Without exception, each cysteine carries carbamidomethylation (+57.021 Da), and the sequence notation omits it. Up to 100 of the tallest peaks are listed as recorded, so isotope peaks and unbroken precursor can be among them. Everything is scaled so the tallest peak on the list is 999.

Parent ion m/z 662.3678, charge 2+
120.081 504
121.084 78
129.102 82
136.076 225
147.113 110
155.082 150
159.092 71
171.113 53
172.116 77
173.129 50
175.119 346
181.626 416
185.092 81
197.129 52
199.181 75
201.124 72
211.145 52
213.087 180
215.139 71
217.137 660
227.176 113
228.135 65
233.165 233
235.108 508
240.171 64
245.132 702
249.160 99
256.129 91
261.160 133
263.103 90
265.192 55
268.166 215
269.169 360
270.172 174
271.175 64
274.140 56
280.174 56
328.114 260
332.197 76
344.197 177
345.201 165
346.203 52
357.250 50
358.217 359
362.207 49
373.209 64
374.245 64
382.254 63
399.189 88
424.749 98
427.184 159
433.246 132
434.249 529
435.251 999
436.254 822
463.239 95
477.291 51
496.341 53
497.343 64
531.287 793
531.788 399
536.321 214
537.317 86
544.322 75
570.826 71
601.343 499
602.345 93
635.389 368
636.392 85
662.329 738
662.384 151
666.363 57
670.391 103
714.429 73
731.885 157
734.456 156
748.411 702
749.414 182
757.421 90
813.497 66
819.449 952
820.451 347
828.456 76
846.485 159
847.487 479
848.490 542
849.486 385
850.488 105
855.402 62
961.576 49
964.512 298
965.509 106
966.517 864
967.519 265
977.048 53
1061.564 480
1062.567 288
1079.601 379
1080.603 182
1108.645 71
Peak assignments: 175.119 = y1 +R; 544.322 = y5; 601.343 = y6 +G; 748.411 = y7 +F; 819.449 = y8 +A; 966.517 = y9 +F; 1079.601 = y10 +L; 245.132 = b2 +ML; 358.217 = b3 +L; 217.137 = a2; 332.197 = internal-LFA; 374.245 = internal-LLF; 120.081 = Imm-F; 121.084 = Imm-F 13C; 602.345 = y6 13C; 749.414 = y7 13C; 820.451 = y8 13C; 967.519 = y9 13C; 1080.603 = y10 13C
Top hit: MLLFAFGNALAR
Estimated confidence: secure
Mods: none; Calculated monoisotopic mass: 1322.7169 Da; Error: +3.1 ppm; Share of listed intensity explained: 33%; Residues whose order the peaks leave open: M1-L2, N8-A11

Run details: Derived from Cricetulus griseus. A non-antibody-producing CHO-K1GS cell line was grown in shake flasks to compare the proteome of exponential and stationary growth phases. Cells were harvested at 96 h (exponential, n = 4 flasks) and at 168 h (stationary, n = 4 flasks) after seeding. Recorded for this sample: strain: CHO-K1GS (non-antibody producing); material: cell pellet; medium: CD FortiCHO with 4 mM L-glutamine; treatment: cycloheximide before harvest; dose: 100 µg/ml for 5 min; time: 96 h (exponential phase). Proteins were proteolysed with trypsin. The fragmentation method was HCD, and the measurements were made on Orbitrap Eclipse.